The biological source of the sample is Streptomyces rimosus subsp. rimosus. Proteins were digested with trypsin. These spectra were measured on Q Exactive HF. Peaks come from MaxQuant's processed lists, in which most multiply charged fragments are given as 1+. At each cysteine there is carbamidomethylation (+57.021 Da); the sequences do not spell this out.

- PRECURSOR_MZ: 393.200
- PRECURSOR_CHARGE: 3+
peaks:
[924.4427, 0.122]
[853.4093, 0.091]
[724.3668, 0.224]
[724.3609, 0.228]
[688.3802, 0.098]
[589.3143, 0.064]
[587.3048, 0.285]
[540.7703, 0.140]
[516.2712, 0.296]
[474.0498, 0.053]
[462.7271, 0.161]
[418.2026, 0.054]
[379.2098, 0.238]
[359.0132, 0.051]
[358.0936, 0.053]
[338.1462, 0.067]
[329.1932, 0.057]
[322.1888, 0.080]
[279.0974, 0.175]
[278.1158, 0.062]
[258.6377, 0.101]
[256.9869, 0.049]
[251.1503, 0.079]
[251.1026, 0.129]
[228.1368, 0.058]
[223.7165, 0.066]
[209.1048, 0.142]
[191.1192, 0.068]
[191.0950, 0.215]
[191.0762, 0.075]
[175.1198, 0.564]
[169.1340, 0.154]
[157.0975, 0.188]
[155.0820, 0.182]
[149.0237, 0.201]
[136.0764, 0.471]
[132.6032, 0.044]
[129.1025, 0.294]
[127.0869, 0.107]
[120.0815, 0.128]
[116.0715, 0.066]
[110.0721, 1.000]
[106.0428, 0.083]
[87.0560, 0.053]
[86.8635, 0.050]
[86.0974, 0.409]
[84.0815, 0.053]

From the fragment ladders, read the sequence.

The precursor at m/z 393.200, charge 3+, has a neutral mass of 1176.578 Da.

y series, C-terminal residue first, counted from water plus a proton (19.018):
y1 175.1198: +156.1020 = R
y2 322.1888: +147.0690 = F
y3 379.2098: +57.0210 = G
y4 516.2712: +137.0614 = H
y5 587.3048: +71.0336 = A
y6 724.3609: +137.0561 = H
y7 853.4093: +129.0484 = E
y8 924.4427: +71.0334 = A
From: last y ion; to: whole peptide (MH+); difference: 253.14 = a gap that may be P + R (this step gives no order)

These singly charged ions give only part of the sequence: {253.14}AEHAHGFR.

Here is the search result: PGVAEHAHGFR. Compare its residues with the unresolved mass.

PGV weighs 253.143, for the gap of 253.14.
The peptide's calculated mass is 1176.579 Da.

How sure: 0.99
Interpreted peaks: H immonium at 110.0721; F immonium at 120.0815; a2 at 127.0869; internal GV-CO at 129.1025; b2 at 155.0820; internal GV at 157.0975; y1 at 175.1198; internal HA at 209.1048; internal GVA at 228.1368; y4++ at 258.6377; y2 at 322.1888; internal AEH at 338.1462; y3 at 379.2098; y7-H2O++ at 418.2026; y8++ at 462.7271; y4 at 516.2712; y10++ at 540.7703; y5 at 587.3048; y6 at 724.3609; y7 at 853.4093; y8 at 924.4427